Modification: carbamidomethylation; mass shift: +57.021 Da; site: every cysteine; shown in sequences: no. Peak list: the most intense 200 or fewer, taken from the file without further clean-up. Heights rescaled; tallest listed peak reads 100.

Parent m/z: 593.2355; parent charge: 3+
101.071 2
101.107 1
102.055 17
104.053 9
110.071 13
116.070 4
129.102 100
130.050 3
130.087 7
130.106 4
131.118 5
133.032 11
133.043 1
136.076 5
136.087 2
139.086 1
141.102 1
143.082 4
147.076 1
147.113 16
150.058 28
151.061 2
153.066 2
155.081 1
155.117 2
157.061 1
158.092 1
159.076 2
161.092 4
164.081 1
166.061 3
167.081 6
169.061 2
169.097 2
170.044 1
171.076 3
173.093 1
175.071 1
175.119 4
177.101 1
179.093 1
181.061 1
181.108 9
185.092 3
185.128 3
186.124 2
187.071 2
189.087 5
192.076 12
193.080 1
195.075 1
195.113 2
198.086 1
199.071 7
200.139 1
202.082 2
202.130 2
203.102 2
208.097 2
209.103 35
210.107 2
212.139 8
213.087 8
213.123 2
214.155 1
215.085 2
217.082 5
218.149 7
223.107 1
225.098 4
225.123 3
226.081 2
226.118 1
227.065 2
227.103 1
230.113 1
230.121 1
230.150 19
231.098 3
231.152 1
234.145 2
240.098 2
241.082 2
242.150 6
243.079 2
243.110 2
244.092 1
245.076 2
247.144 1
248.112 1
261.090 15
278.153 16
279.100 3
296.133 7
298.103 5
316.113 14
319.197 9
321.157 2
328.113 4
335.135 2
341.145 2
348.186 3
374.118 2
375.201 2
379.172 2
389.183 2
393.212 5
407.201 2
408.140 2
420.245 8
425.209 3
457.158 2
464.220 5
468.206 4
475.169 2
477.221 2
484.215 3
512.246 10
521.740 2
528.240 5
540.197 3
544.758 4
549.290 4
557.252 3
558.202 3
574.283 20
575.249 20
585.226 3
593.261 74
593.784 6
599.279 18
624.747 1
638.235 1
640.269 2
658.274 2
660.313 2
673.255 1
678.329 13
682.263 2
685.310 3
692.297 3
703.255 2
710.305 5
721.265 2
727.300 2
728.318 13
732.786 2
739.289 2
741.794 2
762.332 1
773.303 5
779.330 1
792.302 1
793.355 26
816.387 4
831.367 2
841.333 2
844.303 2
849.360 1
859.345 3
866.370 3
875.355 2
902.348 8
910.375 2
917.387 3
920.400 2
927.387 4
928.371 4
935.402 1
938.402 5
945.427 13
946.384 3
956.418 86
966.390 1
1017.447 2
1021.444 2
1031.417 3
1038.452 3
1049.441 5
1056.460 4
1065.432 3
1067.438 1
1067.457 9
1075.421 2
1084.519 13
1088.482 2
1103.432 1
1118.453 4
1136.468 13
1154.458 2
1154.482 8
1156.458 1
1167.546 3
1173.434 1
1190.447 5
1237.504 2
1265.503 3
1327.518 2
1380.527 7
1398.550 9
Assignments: 150.058 -> y1 | 279.100 -> y2 | 741.794 -> y14^2 | 209.103 -> b2 | 296.133 -> b3 | 779.330 -> b8 | 866.370 -> b9 | 1067.457 -> b11 | 1154.482 -> b12 | 1398.550 -> b14 | 261.090 -> y2-H2O | 682.263 -> y13-H2O^2 | 732.786 -> y14-H2O^2 | 379.172 -> b4-H2O | 935.402 -> b10-H2O | 468.206 -> b10-H2O^2 | 1049.441 -> b11-H2O | 1136.468 -> b12-H2O | 1265.503 -> b13-H2O | 1380.527 -> b14-H2O | 181.108 -> a2 | 475.169 -> int. EDTE | 102.055 -> imm(E) | 104.053 -> imm(M) | 110.071 -> imm(H) | 151.061 -> y1 M+1 | 210.107 -> b2 M+1
Top hit: AHSTASHSSSNSEDTEM
Confidence: secure
Lower-ranked matches: n/a
PTMs: none; Chemical formula: C67H104N22O33S; Precursor error: -0.6 ppm; Bonds covered: 9 of 16; Neutral mass: 1776.685 Da; Order not fixed by the main ion series: A1-H2, T4-S8, S10-N11, E13-D14
Probably co-isolated: TKYDEETTAK [z=2] - 147.113 -> y1 | 218.149 -> y2 | 230.150 -> b2 | 319.197 -> y3 | 393.212 -> b3 | 420.245 -> y4 | 549.290 -> y5 | 678.329 -> y6 | 793.355 -> y7 | 956.418 -> y8 | 1084.519 -> y9

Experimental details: The protein sample was treated with trypsin for digestion. Recorded on Orbitrap Fusion Lumos.